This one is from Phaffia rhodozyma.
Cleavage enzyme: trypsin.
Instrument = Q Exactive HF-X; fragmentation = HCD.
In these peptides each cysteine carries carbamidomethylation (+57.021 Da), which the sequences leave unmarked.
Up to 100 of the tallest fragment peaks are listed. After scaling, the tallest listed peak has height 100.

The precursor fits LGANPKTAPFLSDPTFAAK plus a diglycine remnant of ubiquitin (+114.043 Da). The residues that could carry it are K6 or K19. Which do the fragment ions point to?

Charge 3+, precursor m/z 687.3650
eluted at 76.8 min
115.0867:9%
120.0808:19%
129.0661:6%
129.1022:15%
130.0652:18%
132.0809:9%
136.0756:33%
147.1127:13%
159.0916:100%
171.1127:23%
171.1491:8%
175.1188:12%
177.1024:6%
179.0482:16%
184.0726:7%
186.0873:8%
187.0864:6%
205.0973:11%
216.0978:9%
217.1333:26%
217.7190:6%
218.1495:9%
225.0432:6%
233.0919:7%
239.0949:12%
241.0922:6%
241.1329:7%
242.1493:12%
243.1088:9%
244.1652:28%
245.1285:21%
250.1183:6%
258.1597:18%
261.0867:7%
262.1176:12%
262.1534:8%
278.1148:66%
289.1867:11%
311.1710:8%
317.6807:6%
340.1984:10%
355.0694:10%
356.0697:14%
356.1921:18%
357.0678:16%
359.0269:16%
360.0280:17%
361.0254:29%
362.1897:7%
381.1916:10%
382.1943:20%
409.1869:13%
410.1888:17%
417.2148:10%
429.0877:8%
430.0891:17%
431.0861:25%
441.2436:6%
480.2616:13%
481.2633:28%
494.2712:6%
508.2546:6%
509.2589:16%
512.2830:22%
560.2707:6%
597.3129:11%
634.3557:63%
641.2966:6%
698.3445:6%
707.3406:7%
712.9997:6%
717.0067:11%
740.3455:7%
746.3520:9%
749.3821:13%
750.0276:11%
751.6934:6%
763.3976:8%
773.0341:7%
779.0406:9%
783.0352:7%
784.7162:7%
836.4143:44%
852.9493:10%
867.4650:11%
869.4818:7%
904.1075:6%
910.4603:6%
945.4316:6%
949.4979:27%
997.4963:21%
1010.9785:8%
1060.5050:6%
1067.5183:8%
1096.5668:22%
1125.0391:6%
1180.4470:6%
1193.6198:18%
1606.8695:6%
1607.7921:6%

Assigned site K6: LGANPK[GG]TAPFLSDPTFAAK. The site that agrees with y6 at 634.3557, y8 at 836.4143 and y9 at 949.4979 is K6 and not K19.

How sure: confident
Peak annotations:
ion	m/z
y1 +K	147.11
y2 +A	218.15
y3 +A	289.19
y6 +PTF	634.36
y6^2	317.68
y7 +D	749.38
y8 +S	836.41
y9 +L	949.50
y10 +F	1096.57
y11 +P	1193.62
y11^2	597.31
y15^2	852.95
b2 +LG	171.11
b3 +A	242.15
b4 +N	356.19
b8	867.47
y1-H2O	129.10
b15-NH3	1607.79
internal GAN	243.11
internal TAPF	417.21
internal PK[GG]T	441.24
internal PK[GG]TA	512.28
internal PFLSD	560.27
imm. F	120.08